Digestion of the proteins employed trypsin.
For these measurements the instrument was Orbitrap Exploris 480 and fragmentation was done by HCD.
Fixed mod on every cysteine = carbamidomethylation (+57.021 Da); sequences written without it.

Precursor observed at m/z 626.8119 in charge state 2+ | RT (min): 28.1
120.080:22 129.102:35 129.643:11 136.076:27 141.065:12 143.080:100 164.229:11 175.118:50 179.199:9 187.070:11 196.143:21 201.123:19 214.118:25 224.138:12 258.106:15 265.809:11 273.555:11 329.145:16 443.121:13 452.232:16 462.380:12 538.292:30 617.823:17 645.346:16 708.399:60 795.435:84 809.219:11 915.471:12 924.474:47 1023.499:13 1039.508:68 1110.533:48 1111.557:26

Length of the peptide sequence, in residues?
12 residues in total.

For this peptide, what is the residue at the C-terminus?
That is arginine (R).

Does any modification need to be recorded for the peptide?
Modifications to report: none.

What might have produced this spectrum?
  AAADESGLSLYR	almost certain, 99%

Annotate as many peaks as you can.
b2 143.080; y7 795.435; y9 1039.508; y6 708.399; y1 175.118; y10 1110.533; y8 924.474; y4 538.292; imm(Y) 136.076; b3 214.118; internal LS 201.123; b4 329.145; internal AAD 258.106; internal AD 187.070

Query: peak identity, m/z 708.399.
m/z 708.399 is labelled y6, which refers to the last 6 residues (GLSLYR), charge 1+.

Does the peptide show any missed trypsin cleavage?
No missed sites.

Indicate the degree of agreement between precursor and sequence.
The expected m/z is 626.8120, making the error -0.2 ppm.

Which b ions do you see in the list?
b2, b3 and b4.